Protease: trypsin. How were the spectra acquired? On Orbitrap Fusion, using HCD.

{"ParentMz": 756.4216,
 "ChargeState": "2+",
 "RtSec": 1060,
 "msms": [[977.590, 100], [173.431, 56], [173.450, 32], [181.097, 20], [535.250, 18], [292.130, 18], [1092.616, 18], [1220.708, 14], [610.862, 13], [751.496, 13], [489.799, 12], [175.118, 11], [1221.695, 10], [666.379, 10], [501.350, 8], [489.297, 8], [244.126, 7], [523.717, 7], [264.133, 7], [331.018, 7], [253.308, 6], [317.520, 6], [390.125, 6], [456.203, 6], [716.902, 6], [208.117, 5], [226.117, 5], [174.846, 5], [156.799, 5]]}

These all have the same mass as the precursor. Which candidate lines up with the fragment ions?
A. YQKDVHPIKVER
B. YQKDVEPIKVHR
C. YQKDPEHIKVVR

Candidate C: YQKDPEHIKVVR. The number of matched b and y ions is 8 for A, 8 for B and 10 for C.

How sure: firm
Ions assigned:
175.118 y1
264.133 a2
292.130 b2
489.297 y8^2
501.350 y4
535.250 b4
610.862 y10^2
666.379 y11-NH3^2
751.496 y6
977.590 y8
1092.616 y9
1220.708 y10